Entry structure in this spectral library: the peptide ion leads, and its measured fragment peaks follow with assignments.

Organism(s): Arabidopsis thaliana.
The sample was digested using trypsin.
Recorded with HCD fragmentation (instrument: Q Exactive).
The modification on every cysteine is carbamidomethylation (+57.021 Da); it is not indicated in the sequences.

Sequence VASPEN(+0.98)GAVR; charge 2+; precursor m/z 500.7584
102.0553|0.023 <immonium E>
129.1027|0.014
131.0816|0.011 <AS-CO internal>
139.0871|0.024
143.1183|0.370 <a2>
157.0976|0.162 <SP-CO internal>
158.0912|0.016 <y1-NH3>
159.0769|0.073 <AS internal>
167.0820|0.050 <SP-H2O internal>
171.1133|0.547 <b2>
173.4338|0.019
175.1195|0.153 <y1>
185.0926|0.124 <SP internal>
193.0981|0.011
195.0771|0.014
197.0930|0.016
199.1083|0.146 <PE-CO internal>
213.1243|0.034
215.1030|0.014
225.0878|0.014
227.1032|0.153 <PE internal>
240.1343|0.018 <b3-H2O>
244.0933|0.015 <N(+0.98)GA internal>
257.1614|0.021 <y2-NH3>
258.1454|0.124 <b3>
259.1448|0.014
274.1881|0.038 <y2>
278.1148|0.011
296.1247|0.096 <SPE-H2O internal>
314.1354|0.049 <SPE internal>
314.6579|0.011 <y6-H2O²⁺>
327.1300|0.013
342.1306|0.044 <PEN(+0.98) internal>
345.2246|0.029 <y3>
355.1247|0.018
362.1761|0.027
363.1832|0.068 <y7-H2O²⁺>
371.1818|0.016
372.1887|0.898 <y7²⁺>
385.2186|0.015 <y4-NH3>
402.2468|0.643 <y4>
406.6994|0.136 <y8-H2O²⁺>
415.7047|0.159 <y8²⁺>
420.6971|0.013
429.1628|0.022 <SPEN(+0.98) internal>
442.2187|0.039 <y9-H2O²⁺>
471.2682|0.053
472.2646|0.015
517.2744|1.000 <y5>
569.2615|0.013 <PEN(+0.98)GAV internal>
628.3066|0.108 <y6-H2O>
646.3176|0.611 <y6>
656.2995|0.033
725.3591|0.033 <y7-H2O>
726.3494|0.032 <y7-NH3>
743.3711|0.596 <y7>
771.3322|0.014
812.3938|0.019 <y8-H2O>
813.3855|0.011
830.4035|0.372 <y8>
840.3928|0.015
883.4227|0.014 <y9-H2O>
886.3575|0.017
901.4405|0.165 <y9>
Confidence in the match: confident, 99%

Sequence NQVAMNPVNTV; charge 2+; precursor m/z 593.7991
101.0712|0.119 <immonium Q>
120.0811|0.678
129.1024|0.094
130.0866|0.115
132.0770|0.175
136.0760|0.454
147.1131|0.185
150.0587|0.120
155.0818|0.082
159.0919|0.109
169.1338|0.148
172.1085|0.109
173.1286|0.090
173.4270|0.126
181.0977|0.078
182.0936|0.085
183.0768|0.104
185.1285|0.113
187.1446|1.000
188.1034|0.125
200.1036|0.153
201.1235|0.112 <y2-H2O>
209.0560|0.081
213.0873|0.095
215.1396|0.261
216.0982|0.292
219.1340|0.257 <y2>
226.0827|0.196 <b2-NH3>
228.1348|0.102
229.1183|0.099
235.1083|0.164
243.1093|0.530 <b2>
263.1041|0.103
277.1555|0.078
279.1722|0.126
297.1206|0.232
298.1025|0.199
311.1718|0.198 <NPV internal>
315.1300|0.210
315.1680|0.175 <y3-H2O>
316.1497|0.115 <y3-NH3>
333.1919|0.158
342.1770|0.310 <b3>
413.2142|0.190 <b4>
415.1441|0.133
416.1958|0.133 <VAMN internal>
417.1749|0.119
444.1848|0.100
462.2599|0.087
496.2581|0.127
511.2895|0.104 <y5-H2O>
512.2454|0.222
528.2301|0.081
529.3029|0.101 <y5>
544.2510|0.082 <b5>
575.2831|0.346
620.3231|0.086
641.2762|0.105 <b6-NH3>
658.2988|0.268 <b6>
659.2897|0.116
664.3218|0.080
811.3965|0.120
813.3801|0.150
926.4311|0.182
Confidence in the match: confident, 99%